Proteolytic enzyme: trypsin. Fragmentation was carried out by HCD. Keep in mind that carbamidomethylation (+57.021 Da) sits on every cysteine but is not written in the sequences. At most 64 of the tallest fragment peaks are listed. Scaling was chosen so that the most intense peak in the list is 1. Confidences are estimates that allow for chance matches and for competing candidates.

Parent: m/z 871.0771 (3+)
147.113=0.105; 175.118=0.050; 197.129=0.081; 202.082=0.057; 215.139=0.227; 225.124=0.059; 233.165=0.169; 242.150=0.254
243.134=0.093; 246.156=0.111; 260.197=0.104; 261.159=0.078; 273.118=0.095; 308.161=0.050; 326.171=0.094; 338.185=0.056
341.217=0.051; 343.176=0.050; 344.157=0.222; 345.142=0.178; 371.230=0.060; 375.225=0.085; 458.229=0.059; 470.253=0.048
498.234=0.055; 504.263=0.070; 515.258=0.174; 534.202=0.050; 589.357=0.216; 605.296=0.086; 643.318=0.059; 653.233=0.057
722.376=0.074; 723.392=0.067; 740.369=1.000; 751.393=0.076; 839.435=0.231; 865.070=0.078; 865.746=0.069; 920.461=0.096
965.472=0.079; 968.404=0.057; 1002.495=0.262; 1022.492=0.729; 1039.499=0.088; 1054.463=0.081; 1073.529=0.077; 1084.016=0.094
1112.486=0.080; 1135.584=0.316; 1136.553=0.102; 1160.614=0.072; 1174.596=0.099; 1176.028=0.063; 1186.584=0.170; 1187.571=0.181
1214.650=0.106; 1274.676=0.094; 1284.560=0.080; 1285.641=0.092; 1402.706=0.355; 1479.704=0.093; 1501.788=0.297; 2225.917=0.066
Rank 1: NSAAINGLSSCAAGYTAYVPQPGDAR
Certainty: fairly confident, 90%
Could also be: none
PTMs: only the fixed ones
Chemical formula: C110H171N33O39S
Theoretical neutral mass: 2610.2133 Da
Error: -1.5 ppm
Bonds covered: 12 of 25
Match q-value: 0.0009
Protein's organism: Bdellovibrio bacteriovorus
Observed mass: 2610.209 Da
Identified fragments: 175.118 [y_1]; 202.082 [b_2]; 246.156 [y_2]; 273.118 [b_3]; 343.176 [y_3-H2O]; 344.157 [b_4]; 498.234 [y_5-NH3]; 515.258 [y_5]; 643.318 [y_6]; 740.369 [y_7]; 839.435 [y_8]; 865.070 [parent-H2O^3]; 1002.495 [y_9]; 1073.529 [y_10]; 1174.596 [y_11]